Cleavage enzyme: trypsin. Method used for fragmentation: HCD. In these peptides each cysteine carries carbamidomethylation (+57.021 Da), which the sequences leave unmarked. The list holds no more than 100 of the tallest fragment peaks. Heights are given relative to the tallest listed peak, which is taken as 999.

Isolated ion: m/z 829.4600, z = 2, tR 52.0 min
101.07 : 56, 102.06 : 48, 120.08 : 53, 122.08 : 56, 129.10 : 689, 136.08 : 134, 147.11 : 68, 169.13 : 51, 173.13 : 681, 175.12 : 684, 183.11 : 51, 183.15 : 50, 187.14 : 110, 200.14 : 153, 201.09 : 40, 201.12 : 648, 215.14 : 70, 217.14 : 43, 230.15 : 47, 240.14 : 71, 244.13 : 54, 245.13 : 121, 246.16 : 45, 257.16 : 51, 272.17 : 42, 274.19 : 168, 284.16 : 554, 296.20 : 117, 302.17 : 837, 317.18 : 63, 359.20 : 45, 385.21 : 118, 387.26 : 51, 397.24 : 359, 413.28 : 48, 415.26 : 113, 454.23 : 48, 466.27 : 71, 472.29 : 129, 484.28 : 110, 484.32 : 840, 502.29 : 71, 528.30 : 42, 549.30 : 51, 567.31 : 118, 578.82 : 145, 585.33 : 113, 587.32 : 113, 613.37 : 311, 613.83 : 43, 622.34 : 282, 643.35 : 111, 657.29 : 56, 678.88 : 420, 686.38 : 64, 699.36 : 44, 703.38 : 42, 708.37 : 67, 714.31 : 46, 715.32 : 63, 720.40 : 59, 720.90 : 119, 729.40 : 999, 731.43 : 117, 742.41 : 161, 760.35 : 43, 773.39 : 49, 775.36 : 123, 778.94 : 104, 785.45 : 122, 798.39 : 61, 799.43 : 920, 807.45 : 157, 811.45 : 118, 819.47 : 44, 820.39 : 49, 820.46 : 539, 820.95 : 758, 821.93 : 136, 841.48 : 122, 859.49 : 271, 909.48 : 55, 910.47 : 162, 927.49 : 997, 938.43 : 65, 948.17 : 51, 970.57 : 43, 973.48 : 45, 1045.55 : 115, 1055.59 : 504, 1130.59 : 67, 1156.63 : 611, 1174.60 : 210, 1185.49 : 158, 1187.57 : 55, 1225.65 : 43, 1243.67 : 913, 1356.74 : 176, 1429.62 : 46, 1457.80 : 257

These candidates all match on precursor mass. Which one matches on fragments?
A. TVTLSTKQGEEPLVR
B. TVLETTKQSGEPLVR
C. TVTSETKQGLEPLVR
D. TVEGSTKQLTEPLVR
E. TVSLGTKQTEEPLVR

Choice A, TVTLSTKQGEEPLVR.

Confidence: confident
Peak identities:
175.12  y1
274.19  y2
484.32  y4
613.37  y5
742.41  y6
799.43  y7
927.49  y8
1055.59  y9
528.30  y9++
1156.63  y10
578.82  y10++
1243.67  y11
622.34  y11++
1356.74  y12
678.88  y12++
1457.80  y13
729.40  y13++
778.94  y14++
201.12  b2
302.17  b3
415.26  b4
502.29  b5
731.43  b7
859.49  b8
1045.55  b10
1174.60  b11
257.16  y2-NH3
909.48  y8-H2O
910.47  y8-NH3
1225.65  y11-H2O
613.83  y11-NH3++
720.40  y13-H2O++
720.90  y13-NH3++
183.11  b2-H2O
284.16  b3-H2O
397.24  b4-H2O
484.28  b5-H2O
585.33  b6-H2O
841.48  b8-H2O
173.13  a2
387.26  a4
820.46  precursor-H2O++
820.95  precursor-NH3++
187.14  internal TL-CO
215.14  internal TL
230.15  internal TK
317.18  internal STK
101.07  imm Q
102.06  imm E